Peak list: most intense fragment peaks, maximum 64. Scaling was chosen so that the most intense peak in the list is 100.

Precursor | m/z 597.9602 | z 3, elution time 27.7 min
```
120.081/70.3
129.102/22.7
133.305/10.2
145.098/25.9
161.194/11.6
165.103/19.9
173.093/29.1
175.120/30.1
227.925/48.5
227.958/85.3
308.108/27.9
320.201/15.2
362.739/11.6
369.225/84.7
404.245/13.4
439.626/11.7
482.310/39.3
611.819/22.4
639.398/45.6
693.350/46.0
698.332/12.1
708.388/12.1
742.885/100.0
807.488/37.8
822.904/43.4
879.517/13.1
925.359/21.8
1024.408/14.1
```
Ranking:
- FC(cam)VYTRQEVEAPHR, 90%
Chemical formula: C78H118N24O23S
Share of listed intensity explained: 38%
Bond coverage: 6 of 13
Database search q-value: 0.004
Protein match: Protein Shroom2 (Shroom2, A2ALU4)
Residues: 1130-1143
Neutral mass: 1790.859 Da
Residues the ladder does not order: T5-E8, V9-H13
Peak identities: 120.081 -> immonium F, 175.120 -> y1, 308.108 -> b2, 611.819 -> y10²⁺, 693.350 -> y11²⁺, 708.388 -> y6, 742.885 -> y12²⁺, 822.904 -> y13²⁺

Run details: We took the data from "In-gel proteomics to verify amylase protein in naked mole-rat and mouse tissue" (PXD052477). Species listed for the study: Mus musculus and Heterocephalus glaber. Recorded for this sample: extract: in-gel tryptic digest. Digestion protease: trypsin. Fragmentation was carried out by HCD, with Orbitrap Exploris 480 as the instrument.